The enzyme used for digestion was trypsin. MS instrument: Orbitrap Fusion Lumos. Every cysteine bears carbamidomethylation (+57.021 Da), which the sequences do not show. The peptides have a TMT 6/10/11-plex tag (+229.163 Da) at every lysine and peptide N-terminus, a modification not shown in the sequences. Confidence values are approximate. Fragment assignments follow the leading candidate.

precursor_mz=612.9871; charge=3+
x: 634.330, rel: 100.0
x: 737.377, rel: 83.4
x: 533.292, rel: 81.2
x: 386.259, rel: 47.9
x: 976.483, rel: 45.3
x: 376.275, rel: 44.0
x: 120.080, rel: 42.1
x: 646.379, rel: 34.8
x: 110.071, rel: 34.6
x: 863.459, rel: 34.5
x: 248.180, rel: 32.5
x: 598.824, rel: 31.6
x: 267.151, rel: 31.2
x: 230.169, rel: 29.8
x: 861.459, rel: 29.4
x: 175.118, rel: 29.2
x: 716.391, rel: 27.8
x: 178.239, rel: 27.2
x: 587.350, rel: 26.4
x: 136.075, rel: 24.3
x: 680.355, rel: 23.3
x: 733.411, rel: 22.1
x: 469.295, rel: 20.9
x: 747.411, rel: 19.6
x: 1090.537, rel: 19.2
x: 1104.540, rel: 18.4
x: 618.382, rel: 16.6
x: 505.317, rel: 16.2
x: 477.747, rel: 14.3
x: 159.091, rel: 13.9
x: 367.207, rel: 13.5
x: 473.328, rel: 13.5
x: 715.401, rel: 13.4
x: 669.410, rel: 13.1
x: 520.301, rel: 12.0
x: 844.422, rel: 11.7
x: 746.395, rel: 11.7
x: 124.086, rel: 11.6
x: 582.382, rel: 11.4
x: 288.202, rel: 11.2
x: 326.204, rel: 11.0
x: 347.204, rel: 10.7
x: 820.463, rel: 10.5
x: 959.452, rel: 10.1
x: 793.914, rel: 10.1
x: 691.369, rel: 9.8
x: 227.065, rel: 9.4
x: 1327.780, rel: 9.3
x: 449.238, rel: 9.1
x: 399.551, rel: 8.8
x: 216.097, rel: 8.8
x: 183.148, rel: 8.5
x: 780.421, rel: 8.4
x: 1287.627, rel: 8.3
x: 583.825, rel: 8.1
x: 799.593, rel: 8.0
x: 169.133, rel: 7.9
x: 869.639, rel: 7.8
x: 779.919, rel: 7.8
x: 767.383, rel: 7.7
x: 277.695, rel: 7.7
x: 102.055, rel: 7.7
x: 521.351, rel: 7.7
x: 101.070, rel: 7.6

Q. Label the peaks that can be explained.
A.
| m/z | ion |
|---|---|
| 175.118 | y1 |
| 347.204 | y3 |
| 634.330 | y5 |
| 747.411 | y6 |
| 1104.540 | y9 |
| 386.259 | b2 |
| 533.292 | b3 |
| 646.379 | b4 |
| 733.411 | b5 |
| 861.459 | b6 |
| 976.483 | b7 |
| 1090.537 | b8 |
| 844.422 | y7-NH3 |
| 469.295 | b3-CH4SO |
| 582.382 | b4-CH4SO |
| 669.410 | b5-CH4SO |
| 715.401 | b5-H2O |
| 1287.627 | b10-NH3 |
| 618.382 | a4 |
| 101.070 | immonium Q |
| 159.091 | immonium W |
| 230.169 | tag ion |

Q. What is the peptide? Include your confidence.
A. GVM(+15.99)LSQDNITWTAR, 99%

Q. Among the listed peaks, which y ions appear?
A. y1, y3, y5, y6 and y9.